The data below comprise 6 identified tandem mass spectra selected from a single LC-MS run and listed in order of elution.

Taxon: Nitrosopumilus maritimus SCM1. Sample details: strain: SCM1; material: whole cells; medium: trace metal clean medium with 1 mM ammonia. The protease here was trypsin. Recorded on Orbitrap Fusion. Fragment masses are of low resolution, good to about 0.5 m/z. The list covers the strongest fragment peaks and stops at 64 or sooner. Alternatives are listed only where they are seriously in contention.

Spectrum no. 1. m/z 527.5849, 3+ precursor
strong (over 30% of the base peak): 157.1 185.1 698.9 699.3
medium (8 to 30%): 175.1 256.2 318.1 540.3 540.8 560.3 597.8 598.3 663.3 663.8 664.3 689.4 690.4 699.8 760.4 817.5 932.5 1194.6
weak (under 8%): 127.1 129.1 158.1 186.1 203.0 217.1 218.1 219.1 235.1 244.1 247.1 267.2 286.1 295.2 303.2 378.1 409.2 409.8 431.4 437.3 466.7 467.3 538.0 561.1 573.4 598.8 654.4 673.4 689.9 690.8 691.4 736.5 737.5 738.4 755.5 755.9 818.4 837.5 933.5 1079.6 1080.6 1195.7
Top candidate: ALAMDFDKEEQQR, 0.99
Identified fragments: y_11^2+ = 698.9; y_1-18 or a_2 = 157.1; b_2 = 185.1; y_9^2+ = 597.8; y_10^2+ = 663.3; y_8^2+ = 540.3; y_5 = 689.4; y_7 = 932.5; y_1 = 175.1; y_4 = 560.3; y_6 = 817.5; y_9 = 1194.6; b_3 = 256.2; y_6^2+ = 409.2; y_8 = 1079.6; y_7 isotope = 933.5; y_6 isotope = 818.4; y_11-18^2+ = 689.9; y_3 = 431.4; y_7^2+ = 466.7; y_8 isotope = 1080.6; y_9 isotope = 1195.7; y_12^2+ = 755.5; y_2 = 303.2; y_10-18^2+ = 654.4

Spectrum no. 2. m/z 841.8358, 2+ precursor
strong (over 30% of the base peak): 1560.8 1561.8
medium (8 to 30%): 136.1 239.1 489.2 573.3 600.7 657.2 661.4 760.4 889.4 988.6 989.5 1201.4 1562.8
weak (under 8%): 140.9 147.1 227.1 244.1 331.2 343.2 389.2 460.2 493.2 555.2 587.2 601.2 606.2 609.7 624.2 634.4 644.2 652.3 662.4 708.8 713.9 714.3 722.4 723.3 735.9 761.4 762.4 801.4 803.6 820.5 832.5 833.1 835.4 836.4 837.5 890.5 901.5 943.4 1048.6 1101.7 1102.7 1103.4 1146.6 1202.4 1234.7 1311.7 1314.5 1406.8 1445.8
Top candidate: QDVC[+57.0215]EC[+57.0215]EHC[+57.0215]LIYG, 0.90
Identified fragments: b_9-18^2+ = 600.7; y_2 = 239.1; b_9-17 = 1201.4; b_10-18^2+ = 657.2; immonium Y = 136.1; b_10-17 = 1314.5; b_2-17 = 227.1; b_2 = 244.1; b_3 = 343.2; b_9-17 isotope = 1202.4; y_6 = 762.4

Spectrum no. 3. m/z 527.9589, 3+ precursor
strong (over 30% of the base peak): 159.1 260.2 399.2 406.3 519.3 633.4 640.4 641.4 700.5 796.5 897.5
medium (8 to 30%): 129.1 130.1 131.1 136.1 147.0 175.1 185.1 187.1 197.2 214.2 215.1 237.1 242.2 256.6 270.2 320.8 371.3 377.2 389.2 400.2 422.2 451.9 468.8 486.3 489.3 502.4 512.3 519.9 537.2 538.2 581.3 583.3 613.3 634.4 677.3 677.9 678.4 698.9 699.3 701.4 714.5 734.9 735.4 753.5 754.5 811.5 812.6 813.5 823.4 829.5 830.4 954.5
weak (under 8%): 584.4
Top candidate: IDKIETEIGALSHR, 0.99
Identified fragments: y_6 = 640.4; b_7-18^2+ = 406.3; y_3 = 399.2; b_6 = 700.5; y_6 isotope = 641.4; b_7 = 829.5; y_4 = 512.3; y_5 or b_11-18^2+ = 583.3; y_7^2+ = 377.2; y_1 = 175.1; b_7 isotope = 830.4; y_7 = 753.5; y_12^2+ = 677.3; y_6^2+ = 320.8; b_6 isotope = 701.4; y_11^2+ = 613.3; y_4^2+ = 256.6; y_3 isotope = 400.2; y_7 isotope = 754.5; y_13^2+ = 734.9

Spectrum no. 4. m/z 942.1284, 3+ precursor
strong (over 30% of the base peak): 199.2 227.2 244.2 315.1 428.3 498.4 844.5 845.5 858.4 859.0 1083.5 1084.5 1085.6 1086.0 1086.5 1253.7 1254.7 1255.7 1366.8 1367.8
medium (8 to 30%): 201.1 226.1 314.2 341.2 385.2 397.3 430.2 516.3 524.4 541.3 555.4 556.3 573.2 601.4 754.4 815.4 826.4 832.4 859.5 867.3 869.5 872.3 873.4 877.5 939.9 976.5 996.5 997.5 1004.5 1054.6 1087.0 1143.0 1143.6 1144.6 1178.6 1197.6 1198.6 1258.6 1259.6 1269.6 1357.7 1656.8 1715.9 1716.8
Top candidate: LINEAIYEYPNM[+15.9949]VDWIPKDEMPK, 0.99
Identified fragments: y_7 = 844.5; y_2 = 244.2; y_14^2+ = 858.4; a_2 = 199.2; b_2 = 227.2; y_7 isotope = 845.5; y_17^2+ = 1086.0; y_9 = 1143.6; b_5 = 541.3; y_18^2+ = 1143.0; y_15^2+ = 939.9; y_9 isotope = 1144.6; y_7-18 = 826.4; y_2-18 = 226.1; b_3 = 341.2; b_14-18^2+ = 832.4; y_16^2+ = 1004.5; y_14 = 1715.9; y_10 = 1258.6; b_9^2+ = 555.4; y_11 = 1357.7; y_14 isotope = 1716.8

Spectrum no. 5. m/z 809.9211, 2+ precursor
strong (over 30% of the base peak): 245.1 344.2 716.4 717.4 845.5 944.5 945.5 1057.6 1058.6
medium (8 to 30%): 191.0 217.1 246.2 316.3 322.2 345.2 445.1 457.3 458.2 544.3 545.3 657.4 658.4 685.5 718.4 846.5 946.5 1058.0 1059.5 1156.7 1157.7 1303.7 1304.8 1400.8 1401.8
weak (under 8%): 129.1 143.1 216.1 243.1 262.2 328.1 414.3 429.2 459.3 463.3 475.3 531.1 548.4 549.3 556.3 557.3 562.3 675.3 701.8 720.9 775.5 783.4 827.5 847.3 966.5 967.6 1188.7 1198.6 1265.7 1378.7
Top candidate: SMPFVLVEPAPEFR, 0.99
Identified fragments: y_6 = 716.4; y_7 = 845.5; y_8 = 944.5; y_9 = 1057.6; y_6 isotope = 717.4; y_7 isotope = 846.5; y_10 = 1156.7; b_5-18 = 544.3; y_10 isotope = 1157.7; b_6-18 = 657.4; b_3 = 316.3; y_12 isotope = 1401.8; b_5-18 isotope = 545.3; a_2 = 191.0; y_12 = 1400.8; b_4-18 = 445.1; y_2 = 322.2; y_11 = 1303.7; b_5 = 562.3; y_7-18 = 827.5; y_4 = 548.4; b_4 = 463.3; b_6 = 675.3; y_7-18^2+ = 414.3

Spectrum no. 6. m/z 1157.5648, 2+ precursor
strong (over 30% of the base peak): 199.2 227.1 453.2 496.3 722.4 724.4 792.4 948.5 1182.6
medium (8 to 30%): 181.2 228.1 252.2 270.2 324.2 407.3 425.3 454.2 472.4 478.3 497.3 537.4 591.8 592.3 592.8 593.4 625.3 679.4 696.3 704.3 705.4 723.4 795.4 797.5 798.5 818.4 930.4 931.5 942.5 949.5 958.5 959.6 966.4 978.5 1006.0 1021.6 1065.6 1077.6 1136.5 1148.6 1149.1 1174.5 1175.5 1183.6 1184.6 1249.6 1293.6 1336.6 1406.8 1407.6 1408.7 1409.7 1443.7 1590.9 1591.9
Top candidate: GMDPSHVALIDISWPNSAFEK, 0.99
Identified fragments: y_7 = 792.4; b_7 = 724.4; y_14 = 1590.9; y_11 = 1293.6; b_10 = 1021.6; b_6 = 625.3; y_8 = 978.5; y_12 = 1406.8; y_18^2+ = 1006.0; b_8 = 795.4; p-18^2+ = 1148.6; y_9 = 1065.6; b_13 = 1336.6; y_14 isotope = 1591.9; b_11 = 1136.5; a_7 = 696.3; b_12 = 1249.6; y_12 isotope = 1407.6